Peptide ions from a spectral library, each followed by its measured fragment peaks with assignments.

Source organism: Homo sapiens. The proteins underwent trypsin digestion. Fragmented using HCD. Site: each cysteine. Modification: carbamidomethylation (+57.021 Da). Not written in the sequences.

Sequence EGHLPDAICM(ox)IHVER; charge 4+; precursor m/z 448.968
moz:129.102 | h:32 / moz:130.086 | h:9 / moz:131.118 | h:10 / moz:133.043 | h:26 | assignment:C(cam) immonium / moz:136.076 | h:24
moz:143.118 | h:20 / moz:147.113 | h:17 / moz:153.065 | h:13 / moz:157.133 | h:26 | assignment:int. AI-CO / moz:162.091 | h:10
moz:167.081 | h:9 / moz:169.134 | h:8 / moz:175.119 | h:71 | assignment:y_1 / moz:185.129 | h:9 | assignment:int. AI / moz:195.088 | h:12 | assignment:int. GH
moz:207.113 | h:80 / moz:213.087 | h:10 | assignment:int. PD / moz:216.080 | h:27 / moz:221.128 | h:8 / moz:223.155 | h:17 | assignment:int. HL-CO
moz:227.048 | h:26 / moz:233.165 | h:11 / moz:235.108 | h:11 / moz:244.074 | h:24 / moz:251.150 | h:38 | assignment:int. HL
moz:261.160 | h:16 / moz:274.122 | h:12 | assignment:int. IC / moz:278.125 | h:21 / moz:291.048 | h:9 / moz:304.161 | h:27 | assignment:y_2
moz:306.120 | h:93 | assignment:b_3-H2O / moz:308.074 | h:29 | assignment:int. CM(ox) / moz:308.172 | h:9 | assignment:int. GHL / moz:324.130 | h:53 | assignment:b_3 / moz:346.224 | h:8
moz:357.159 | h:10 / moz:363.181 | h:13 / moz:364.234 | h:12 / moz:386.240 | h:43 / moz:391.209 | h:50
moz:392.208 | h:10 / moz:403.230 | h:57 | assignment:y_3 / moz:409.218 | h:10 | assignment:a_4 / moz:419.204 | h:79 | assignment:b_4-H2O / moz:421.156 | h:9 | assignment:int. ICM(ox)
moz:437.215 | h:26 | assignment:b_4 / moz:460.234 | h:55 / moz:480.723 | h:10 | assignment:y_7^2 / moz:493.277 | h:8 / moz:516.259 | h:8 | assignment:b_5-H2O
moz:517.278 | h:13 / moz:540.289 | h:100 | assignment:y_4 / moz:631.284 | h:45 | assignment:b_6-H2O / moz:649.295 | h:11 | assignment:b_6 / moz:653.372 | h:66 | assignment:y_5
moz:664.349 | h:41 / moz:692.334 | h:10 | assignment:a_7 / moz:702.316 | h:23 | assignment:b_7-H2O / moz:720.331 | h:30 | assignment:b_7 / moz:736.403 | h:28
moz:737.386 | h:11 / moz:800.408 | h:13 | assignment:y_6 / moz:896.450 | h:18 / moz:960.435 | h:11 | assignment:y_7
Match probability: 0.99

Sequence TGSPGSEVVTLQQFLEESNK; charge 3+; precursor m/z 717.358
moz:159.076 | h:56 | assignment:b_2 / moz:159.092 | h:20 / moz:175.119 | h:36 / moz:183.113 | h:21 | assignment:int. VT-H2O / moz:187.107 | h:21
moz:187.144 | h:45 | assignment:int. TL-CO / moz:197.129 | h:23 | assignment:int. TL-H2O / moz:201.123 | h:31 | assignment:int. VT / moz:215.139 | h:48 | assignment:int. TL / moz:226.118 | h:20
moz:233.164 | h:28 / moz:239.113 | h:19 / moz:240.097 | h:23 / moz:240.134 | h:19 / moz:242.115 | h:24 | assignment:int. GSP
moz:242.150 | h:32 | assignment:int. LQ / moz:243.133 | h:40 | assignment:int. LE / moz:246.108 | h:28 | assignment:b_3 / moz:257.124 | h:26 | assignment:int. QQ / moz:261.156 | h:44 | assignment:y_2
moz:265.118 | h:25 / moz:270.108 | h:51 / moz:276.159 | h:18 / moz:347.192 | h:28 / moz:348.188 | h:60 | assignment:y_3
moz:371.156 | h:36 | assignment:int. PGSE / moz:372.179 | h:34 | assignment:int. LEE / moz:417.176 | h:28 / moz:443.211 | h:17 / moz:459.224 | h:21 | assignment:y_4-H2O
moz:470.224 | h:42 | assignment:int. PGSEV / moz:476.234 | h:28 / moz:477.231 | h:52 | assignment:y_4 / moz:532.255 | h:24 / moz:569.295 | h:34 | assignment:int. PGSEVV
moz:588.259 | h:24 | assignment:y_5-H2O / moz:598.244 | h:27 | assignment:b_7-H2O / moz:602.327 | h:17 / moz:606.273 | h:78 | assignment:y_5 / moz:616.250 | h:24
moz:644.399 | h:30 / moz:652.331 | h:36 / moz:670.340 | h:24 / moz:697.314 | h:38 | assignment:b_8-H2O / moz:715.326 | h:44 | assignment:b_8
moz:721.340 | h:22 / moz:744.411 | h:17 / moz:746.448 | h:17 / moz:747.446 | h:18 / moz:759.436 | h:17
moz:796.384 | h:26 | assignment:b_9-H2O / moz:814.391 | h:34 | assignment:b_9 / moz:815.420 | h:18 / moz:824.380 | h:18 / moz:866.426 | h:100 | assignment:y_7
moz:888.463 | h:30 / moz:897.429 | h:42 | assignment:b_10-H2O / moz:915.443 | h:19 | assignment:b_10 / moz:976.480 | h:18 | assignment:y_8-H2O / moz:977.460 | h:39 | assignment:y_8-NH3
moz:994.482 | h:70 | assignment:y_8 / moz:1105.523 | h:46 | assignment:y_9-NH3 / moz:1122.545 | h:38 | assignment:y_9 / moz:1148.605 | h:19
Match probability: 0.99

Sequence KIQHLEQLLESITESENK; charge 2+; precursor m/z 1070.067
moz:110.072 | h:8 | assignment:H immonium / moz:129.102 | h:28 | assignment:y_1-H2O / moz:147.113 | h:10 | assignment:y_1 / moz:216.098 | h:8 | assignment:int. EN-CO / moz:226.119 | h:9
moz:227.175 | h:8 | assignment:int. LL / moz:244.093 | h:50 | assignment:int. EN / moz:244.166 | h:31 / moz:261.156 | h:29 | assignment:y_2 / moz:316.149 | h:9
moz:329.182 | h:10 / moz:357.177 | h:100 / moz:370.245 | h:12 | assignment:b_3 / moz:379.209 | h:8 | assignment:int. IQH / moz:390.198 | h:8 | assignment:y_3
moz:442.193 | h:10 / moz:470.261 | h:76 / moz:477.231 | h:33 | assignment:y_4 / moz:507.304 | h:22 | assignment:b_4 / moz:583.345 | h:33
moz:592.392 | h:8 | assignment:a_5 / moz:600.372 | h:9 / moz:606.272 | h:10 | assignment:y_5 / moz:620.388 | h:21 | assignment:b_5 / moz:696.428 | h:9
moz:707.320 | h:30 | assignment:y_6 / moz:749.434 | h:17 | assignment:b_6 / moz:820.405 | h:10 | assignment:y_7 / moz:877.492 | h:11 | assignment:b_7 / moz:885.451 | h:10 | assignment:y_15^2
moz:892.516 | h:10 / moz:907.437 | h:25 | assignment:y_8 / moz:940.480 | h:12 | assignment:y_16-H2O^2 / moz:940.973 | h:22 | assignment:y_16-NH3^2 / moz:949.471 | h:9 | assignment:y_16^2
moz:990.573 | h:19 | assignment:b_8 / moz:997.517 | h:8 | assignment:y_17-NH3^2 / moz:1036.479 | h:20 | assignment:y_9 / moz:1061.063 | h:19 | assignment:prec-H2O^2 / moz:1061.560 | h:42 | assignment:prec-NH3^2
moz:1103.659 | h:19 | assignment:b_9 / moz:1130.574 | h:8 / moz:1149.563 | h:19 | assignment:y_10 / moz:1158.642 | h:15 / moz:1201.607 | h:14
moz:1232.702 | h:19 | assignment:b_10 / moz:1259.686 | h:11 / moz:1262.651 | h:14 | assignment:y_11 / moz:1314.693 | h:11 / moz:1319.736 | h:8 | assignment:b_11
moz:1373.727 | h:39 / moz:1390.711 | h:11 | assignment:y_12 / moz:1414.807 | h:10 | assignment:b_12-H2O / moz:1427.758 | h:12 / moz:1432.814 | h:10 | assignment:b_12
moz:1444.765 | h:53 / moz:1519.753 | h:19 | assignment:y_13 / moz:1540.838 | h:9 / moz:1557.851 | h:41 / moz:1632.831 | h:12 | assignment:y_14
moz:1662.917 | h:9 | assignment:b_14 / moz:1670.933 | h:22 / moz:1769.888 | h:10 | assignment:y_15 / moz:1784.007 | h:10
Match probability: 0.99

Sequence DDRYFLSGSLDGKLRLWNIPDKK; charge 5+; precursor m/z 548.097
moz:120.081 | h:51 | assignment:F immonium / moz:129.103 | h:71 | assignment:y_1-H2O / moz:130.066 | h:7 / moz:130.087 | h:21 | assignment:y_1-NH3 / moz:136.076 | h:17 | assignment:Y immonium
moz:145.061 | h:10 | assignment:int. SG / moz:147.113 | h:30 | assignment:y_1 / moz:159.092 | h:7 | assignment:W immonium / moz:173.129 | h:17 | assignment:int. LS-CO / moz:201.124 | h:9 | assignment:int. LS
moz:213.087 | h:19 | assignment:int. PD / moz:214.082 | h:9 | assignment:int. SGS-H2O / moz:226.119 | h:7 / moz:232.093 | h:16 | assignment:int. SGS / moz:233.165 | h:6
moz:240.135 | h:6 / moz:244.130 | h:7 | assignment:int. DK / moz:257.198 | h:19 | assignment:y_2-H2O / moz:275.208 | h:70 | assignment:y_2 / moz:283.144 | h:8
moz:312.643 | h:6 / moz:323.172 | h:14 / moz:326.145 | h:8 / moz:327.171 | h:6 / moz:335.154 | h:73
moz:337.198 | h:7 / moz:341.183 | h:43 | assignment:int. PDK / moz:359.198 | h:6 / moz:369.188 | h:10 / moz:387.163 | h:31 | assignment:b_3
moz:391.696 | h:29 / moz:435.205 | h:8 / moz:439.247 | h:8 / moz:460.205 | h:6 / moz:467.242 | h:6 | assignment:int. RYF
moz:469.278 | h:11 | assignment:y_4-H2O / moz:487.289 | h:44 | assignment:y_4 / moz:522.232 | h:13 | assignment:a_4 / moz:532.217 | h:6 | assignment:b_4-H2O / moz:550.227 | h:36 | assignment:b_4
moz:554.273 | h:11 / moz:582.269 | h:15 | assignment:int. DRYF / moz:614.021 | h:8 | assignment:y_16^3 / moz:637.028 | h:6 / moz:637.362 | h:8
moz:641.886 | h:6 | assignment:y_10^2 / moz:643.032 | h:16 | assignment:y_17^3 / moz:664.363 | h:10 / moz:669.298 | h:35 | assignment:a_5 / moz:697.296 | h:100 | assignment:b_5
moz:706.907 | h:6 / moz:720.903 | h:8 / moz:734.445 | h:16 | assignment:y_12^2 / moz:782.385 | h:7 | assignment:a_6 / moz:783.432 | h:8
moz:791.959 | h:15 | assignment:y_13^2 / moz:810.379 | h:17 | assignment:b_6 / moz:826.944 | h:12 / moz:868.519 | h:9 / moz:953.609 | h:6
moz:981.602 | h:10 / moz:983.549 | h:7 / moz:1096.630 | h:9 / moz:1193.683 | h:6
Match probability: 0.99